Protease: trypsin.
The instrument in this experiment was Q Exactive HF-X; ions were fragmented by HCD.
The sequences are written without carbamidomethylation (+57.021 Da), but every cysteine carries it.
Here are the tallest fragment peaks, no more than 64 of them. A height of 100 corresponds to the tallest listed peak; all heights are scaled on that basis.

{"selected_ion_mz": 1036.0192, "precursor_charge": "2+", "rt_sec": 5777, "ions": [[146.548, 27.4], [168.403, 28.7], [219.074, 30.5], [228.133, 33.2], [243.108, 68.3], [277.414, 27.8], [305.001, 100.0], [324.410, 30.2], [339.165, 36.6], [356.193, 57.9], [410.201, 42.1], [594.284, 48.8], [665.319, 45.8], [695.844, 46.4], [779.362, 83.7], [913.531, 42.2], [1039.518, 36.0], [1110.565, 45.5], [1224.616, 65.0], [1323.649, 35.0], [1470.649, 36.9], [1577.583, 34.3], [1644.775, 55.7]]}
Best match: QNLASSFVNAFLNAGFGADK, probability 0.99
PTMs: none
Calculated mass: 2070.0171 Da
Explained intensity: 62%
Bond coverage: 10 of 19
Observed mass: 2070.024 Da
Stretches of unproven order: Q1-N2, S5-F7, F11-L12, G15-K20
Fragment assignments: y6 (594.28), y7 (665.32), y8 (779.36), y10 (1039.52), y11 (1110.57), y12 (1224.62), y13 (1323.65), y16 (1644.78), b2 (243.11), b3 (356.19), b3-NH3 (339.17), b4-NH3 (410.20), int. NL (228.13)